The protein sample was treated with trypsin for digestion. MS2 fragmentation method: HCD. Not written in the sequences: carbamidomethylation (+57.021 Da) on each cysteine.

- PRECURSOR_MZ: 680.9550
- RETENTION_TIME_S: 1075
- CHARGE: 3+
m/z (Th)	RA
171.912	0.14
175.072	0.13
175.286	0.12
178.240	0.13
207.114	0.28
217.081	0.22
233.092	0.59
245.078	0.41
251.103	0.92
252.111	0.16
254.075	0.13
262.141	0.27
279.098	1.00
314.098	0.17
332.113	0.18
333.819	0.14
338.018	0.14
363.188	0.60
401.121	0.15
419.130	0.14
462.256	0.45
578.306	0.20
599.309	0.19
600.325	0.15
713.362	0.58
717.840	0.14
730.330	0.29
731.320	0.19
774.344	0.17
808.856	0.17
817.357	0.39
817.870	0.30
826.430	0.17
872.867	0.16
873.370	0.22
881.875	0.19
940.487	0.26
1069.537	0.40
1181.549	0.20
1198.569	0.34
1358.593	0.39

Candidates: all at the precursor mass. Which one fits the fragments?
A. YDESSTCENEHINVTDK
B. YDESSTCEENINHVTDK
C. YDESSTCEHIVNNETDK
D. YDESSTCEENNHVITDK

B: YDESSTCEENINHVTDK. Matched b and y fragment ions: 11 for A, 14 for B, 9 for C and 11 for D.

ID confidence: secure
Peak identities: int SS (175.072), int ES (217.081), int DE (245.078), a2 (251.103), int NH (252.111), y2 (262.141), b2 (279.098), y3 (363.188), y4 (462.256), y5 (599.309), y6 (713.362), y12++ (730.330), y14-NH3++ (808.856), y14++ (817.357), y7 (826.430), y15-H2O++ (872.867), y15-NH3++ (873.370), y15++ (881.875), y8 (940.487), y9 (1069.537), y10-NH3 (1181.549), y10 (1198.569), y11 (1358.593)